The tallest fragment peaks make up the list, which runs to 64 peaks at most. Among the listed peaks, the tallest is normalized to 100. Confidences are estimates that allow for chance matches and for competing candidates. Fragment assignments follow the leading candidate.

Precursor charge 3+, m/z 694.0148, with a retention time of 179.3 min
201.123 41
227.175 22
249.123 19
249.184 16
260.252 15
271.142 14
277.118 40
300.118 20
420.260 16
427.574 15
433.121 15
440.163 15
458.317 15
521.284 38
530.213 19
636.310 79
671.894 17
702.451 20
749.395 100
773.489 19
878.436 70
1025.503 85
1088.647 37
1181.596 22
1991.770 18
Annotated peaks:
y4	521.284
y5 +D	636.310
y6 +I	749.395
y7 +E	878.436
y8 +F	1025.503
y10 +GV	1181.596
b2 +TV	201.123
FE-CO internal	249.123
FE internal	277.118
Best candidate: TVLWNGPMGVFEIDQFAR, probability 0.90
Mods: none
Formula: C96H142N24O26S
Intensity explained: 63%
Cleavages seen: 7 of 17
Source protein: Phosphoglycerate kinase (pgk, Q8KAE1)
Position in protein: 314-331
Taxon: Chlorobaculum tepidum
Residues whose order the peaks leave open: T1-V2, L3-M8, G9-V10, Q15-R18

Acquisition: The material is from Chlorobaculum tepidum TLS. Sample details: material: whole cell lysate; time: 40 hours post incubation. Proteolytic enzyme: trypsin. The fragments were produced by HCD.